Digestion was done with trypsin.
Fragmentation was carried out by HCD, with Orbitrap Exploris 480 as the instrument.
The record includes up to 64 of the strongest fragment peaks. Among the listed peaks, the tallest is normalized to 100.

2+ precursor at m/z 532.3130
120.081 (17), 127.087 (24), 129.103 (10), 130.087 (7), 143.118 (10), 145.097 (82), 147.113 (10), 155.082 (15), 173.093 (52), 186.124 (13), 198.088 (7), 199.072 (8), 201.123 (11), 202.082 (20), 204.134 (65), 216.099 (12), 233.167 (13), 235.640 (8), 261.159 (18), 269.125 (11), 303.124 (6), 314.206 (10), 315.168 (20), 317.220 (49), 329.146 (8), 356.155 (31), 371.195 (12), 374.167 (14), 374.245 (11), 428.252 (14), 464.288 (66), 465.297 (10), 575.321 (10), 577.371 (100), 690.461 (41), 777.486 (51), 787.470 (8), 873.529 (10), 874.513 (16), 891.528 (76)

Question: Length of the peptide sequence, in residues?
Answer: It contains 10 residues.

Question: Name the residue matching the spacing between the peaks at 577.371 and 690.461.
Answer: The gap is 113.090, which matches leucine or isoleucine (L/I), residue mass 113.084.

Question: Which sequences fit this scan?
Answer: ATNSILFLGK (0.99)

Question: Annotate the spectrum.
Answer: y5 577.37 | a2 145.10 | y8 891.53 | y4 464.29 | y2 204.13 | b2 173.09 | y7 777.49 | y3 317.22 | y6 690.46 | b4-18 356.16 | internal NS 202.08 | internal NSI 315.17 | internal LF 261.16 | imm(F) 120.08 | y8-17 874.51 | b2-18 155.08 | b4 374.17 | internal NSIL 428.25 | y2-18 186.12 | internal LF-28 233.17 | internal TN 216.10 | b3-18 269.13 | internal ILF 374.25 | internal SI 201.12 | y1 147.11 | internal SIL 314.21 | y8-18 873.53 | y1-18 129.10 | y1-17 130.09 | internal TN-18 198.09

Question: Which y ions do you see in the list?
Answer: y1, y2, y3, y4, y5, y6, y7 and y8.

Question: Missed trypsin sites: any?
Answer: It has none.

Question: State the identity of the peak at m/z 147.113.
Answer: m/z 147.113, ion y1, the last residue (K), charge 1+.

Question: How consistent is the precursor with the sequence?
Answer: With a calculated m/z of 532.3109, the error comes to +3.9 ppm.